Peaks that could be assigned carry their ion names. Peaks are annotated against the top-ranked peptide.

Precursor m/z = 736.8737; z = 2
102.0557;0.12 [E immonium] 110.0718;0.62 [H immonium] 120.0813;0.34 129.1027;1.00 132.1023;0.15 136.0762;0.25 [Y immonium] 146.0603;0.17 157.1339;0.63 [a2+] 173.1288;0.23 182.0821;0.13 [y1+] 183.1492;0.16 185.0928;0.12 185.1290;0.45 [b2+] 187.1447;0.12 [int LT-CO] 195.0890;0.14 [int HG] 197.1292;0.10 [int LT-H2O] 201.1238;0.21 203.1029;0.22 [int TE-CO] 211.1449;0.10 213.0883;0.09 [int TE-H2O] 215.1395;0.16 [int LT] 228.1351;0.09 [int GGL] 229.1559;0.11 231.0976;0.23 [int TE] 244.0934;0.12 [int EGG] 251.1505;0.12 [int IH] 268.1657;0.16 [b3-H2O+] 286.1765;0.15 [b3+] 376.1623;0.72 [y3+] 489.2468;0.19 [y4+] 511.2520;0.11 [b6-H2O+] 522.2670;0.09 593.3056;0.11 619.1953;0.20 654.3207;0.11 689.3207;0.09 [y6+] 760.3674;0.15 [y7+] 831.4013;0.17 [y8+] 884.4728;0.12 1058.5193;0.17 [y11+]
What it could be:
- ALTEGGLAAAEIHGY | 0.99
Chemical formula: C65H101N17O22 | Theoretical neutral mass: 1471.7307 Da | Explained intensity: 63% | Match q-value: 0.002 | Source protein: Putative Outer membrane protein, OmpA/MotB family (NITMOv2_0198, A0A0K2G6R5) | Residues: 374-388 | Taxon: Nitrospira moscoviensis | Measured neutral mass: 1471.733 Da

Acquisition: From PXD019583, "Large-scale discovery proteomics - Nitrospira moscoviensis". The sample derives from Nitrospira moscoviensis. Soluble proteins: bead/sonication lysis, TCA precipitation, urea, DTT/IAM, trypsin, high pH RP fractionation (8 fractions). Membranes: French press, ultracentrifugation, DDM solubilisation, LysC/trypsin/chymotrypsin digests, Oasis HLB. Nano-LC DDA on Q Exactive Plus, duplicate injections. Sample details: strain: M-1; genome: NZ_CP011801.1; material: cells; medium: NOB mineral salts medium with nitrite; setting: membrane bioreactor, steady state; extract: membrane protein fraction (DDM solubilised). Protein cleavage by chymotrypsin.